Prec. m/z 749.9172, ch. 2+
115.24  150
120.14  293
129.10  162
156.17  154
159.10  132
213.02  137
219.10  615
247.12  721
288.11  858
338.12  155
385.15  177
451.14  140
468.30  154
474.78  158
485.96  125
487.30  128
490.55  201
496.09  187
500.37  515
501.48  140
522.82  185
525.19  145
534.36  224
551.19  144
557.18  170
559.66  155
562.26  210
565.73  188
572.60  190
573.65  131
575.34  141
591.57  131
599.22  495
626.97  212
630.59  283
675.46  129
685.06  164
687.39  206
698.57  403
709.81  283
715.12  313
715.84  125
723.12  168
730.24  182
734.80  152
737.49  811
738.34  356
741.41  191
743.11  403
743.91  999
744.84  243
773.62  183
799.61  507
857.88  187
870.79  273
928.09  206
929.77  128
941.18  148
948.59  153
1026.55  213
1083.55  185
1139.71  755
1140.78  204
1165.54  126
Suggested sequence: FVLGPDATVVPDLR [confident, 99%]
Formula: C69H111N17O20; Theoretical neutral mass: 1497.8191 Da; Mass error: +0.5 ppm; Explained intensity: 34%; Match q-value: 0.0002; Protein's organism: Methylorubrum extorquens; Residues the ladder does not order: F1-V2, G4-D6, P11-D12, L13-R14
Explained peaks:
115.24  150 ?
120.14  293 ?
129.10  162 ?
156.17  154 ?
159.10  132 ?
213.02  137 ?
219.10  615 a2
247.12  721 b2
288.11  858 y2
338.12  155 ?
385.15  177 ?
451.14  140 ?
468.30  154 ?
474.78  158 ?
485.96  125 ?
487.30  128 ?
490.55  201 ?
496.09  187 ?
500.37  515 y4
501.48  140 y4 isotope
522.82  185 ?
525.19  145 ?
534.36  224 ?
551.19  144 ?
557.18  170 ?
559.66  155 ?
562.26  210 ?
565.73  188 ?
572.60  190 ?
573.65  131 ?
575.34  141 ?
591.57  131 ?
599.22  495 y5
626.97  212 y12^2+
630.59  283 ?
675.46  129 ?
685.06  164 ?
687.39  206 ?
698.57  403 y6
709.81  283 ?
715.12  313 ?
715.84  125 ?
723.12  168 ?
730.24  182 ?
734.80  152 ?
737.49  811 ?
738.34  356 ?
741.41  191 ?
743.11  403 ?
743.91  999 ?
744.84  243 ?
773.62  183 ?
799.61  507 y7
857.88  187 ?
870.79  273 y8
928.09  206 ?
929.77  128 ?
941.18  148 ?
948.59  153 ?
1026.55  213 ?
1083.55  185 ?
1139.71  755 y11
1140.78  204 y11 isotope
1165.54  126 ?

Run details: The sample under study is from Methylorubrum extorquens PA1. Recorded for this sample: strain: PA1; material: bacterial cells; setting: in planta (Arabidopsis thaliana phyllosphere). Peptides were produced with trypsin as the protease. The mass spectrometer used was Orbitrap Fusion, with HCD as the fragmentation method. Low-resolution MS/MS; allow 0.5 m/z on fragment masses.